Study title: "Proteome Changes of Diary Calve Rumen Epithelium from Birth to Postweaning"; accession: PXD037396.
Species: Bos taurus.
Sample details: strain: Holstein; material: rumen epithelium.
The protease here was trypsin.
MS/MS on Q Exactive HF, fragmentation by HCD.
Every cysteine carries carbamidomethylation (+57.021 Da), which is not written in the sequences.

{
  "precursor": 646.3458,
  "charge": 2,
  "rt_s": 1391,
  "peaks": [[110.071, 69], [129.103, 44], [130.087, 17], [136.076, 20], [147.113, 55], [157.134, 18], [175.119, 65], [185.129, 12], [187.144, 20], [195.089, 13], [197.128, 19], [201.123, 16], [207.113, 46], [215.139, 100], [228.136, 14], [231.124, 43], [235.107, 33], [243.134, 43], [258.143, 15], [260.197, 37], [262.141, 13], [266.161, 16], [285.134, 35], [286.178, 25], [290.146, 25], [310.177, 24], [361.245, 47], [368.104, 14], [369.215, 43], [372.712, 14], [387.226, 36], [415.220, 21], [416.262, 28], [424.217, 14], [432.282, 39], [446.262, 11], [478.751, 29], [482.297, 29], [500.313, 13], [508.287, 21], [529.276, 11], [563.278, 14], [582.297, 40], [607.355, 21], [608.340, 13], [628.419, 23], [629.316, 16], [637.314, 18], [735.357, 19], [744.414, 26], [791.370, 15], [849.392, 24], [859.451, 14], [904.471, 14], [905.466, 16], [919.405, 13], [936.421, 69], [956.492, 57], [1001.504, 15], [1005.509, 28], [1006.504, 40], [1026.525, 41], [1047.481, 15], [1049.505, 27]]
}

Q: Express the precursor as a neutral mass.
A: 1290.677 Da; that is (m/z − 1.00728) times 2.

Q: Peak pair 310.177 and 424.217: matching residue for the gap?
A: A gap of 114.040 fits asparagine (N), residue mass 114.043.

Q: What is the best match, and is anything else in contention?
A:
* KHGFDVALNYK	very high, 99%

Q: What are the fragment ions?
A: 110.071 [H immonium] | 129.103 [y1-H2O] | 130.087 [y1-NH3] | 136.076 [Y immonium] | 147.113 [y1] | 266.161 [b2] | 310.177 [y2] | 424.217 [y3] | 582.297 [y10²⁺] | 608.340 [y5] | 1026.525 [y9]